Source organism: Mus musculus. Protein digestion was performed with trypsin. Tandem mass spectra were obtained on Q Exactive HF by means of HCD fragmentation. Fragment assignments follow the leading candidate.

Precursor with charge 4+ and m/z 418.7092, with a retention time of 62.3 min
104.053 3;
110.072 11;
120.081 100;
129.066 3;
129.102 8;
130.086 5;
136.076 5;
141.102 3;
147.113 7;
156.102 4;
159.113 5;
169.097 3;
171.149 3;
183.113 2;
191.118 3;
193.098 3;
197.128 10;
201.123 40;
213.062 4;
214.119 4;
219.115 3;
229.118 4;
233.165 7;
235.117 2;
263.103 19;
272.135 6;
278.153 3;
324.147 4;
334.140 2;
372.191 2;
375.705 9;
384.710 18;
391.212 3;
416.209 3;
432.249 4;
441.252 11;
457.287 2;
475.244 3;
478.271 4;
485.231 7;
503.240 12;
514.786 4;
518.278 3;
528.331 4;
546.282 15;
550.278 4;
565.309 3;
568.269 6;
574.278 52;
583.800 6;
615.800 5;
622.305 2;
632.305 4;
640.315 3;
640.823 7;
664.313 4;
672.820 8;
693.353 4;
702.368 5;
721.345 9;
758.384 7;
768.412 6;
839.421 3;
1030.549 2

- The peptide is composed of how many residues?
  Length: 13 residues.

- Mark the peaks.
  y1+ (147.113); y4+ (565.309); y5+ (702.368); y6+ (839.421); y8++ (550.278); y9++ (615.800); y10++ (672.820); b2+ (229.118); y1-H2O+ (129.102); y1-NH3+ (130.086); y8-CH4SO++ (518.278); y9-CH4SO++ (583.800); y10-CH4SO++ (640.823); a2+ (201.123); VN internal (214.119); DR internal (272.135); imm. M (104.053); imm. H (110.072); imm. F (120.081)

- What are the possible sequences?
  - DIVNMLM(ox)HHDRFK, 0.95
- DIVNM(ox)LMHHDRFK, 0.05
These differ only in where the modification sits.

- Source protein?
  Glycogen phosphorylase, muscle form (Pygm, Q9WUB3), residues 761 to 773 (not unique: other genes encoding it, 1).

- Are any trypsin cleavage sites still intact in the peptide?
  1 altogether: after R11.

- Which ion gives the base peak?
  The identity of the m/z 120.081 peak is imm. F: the immonium ion of phenylalanine.

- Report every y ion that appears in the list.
  y1, y4, y5, y6, y8, y9 and y10.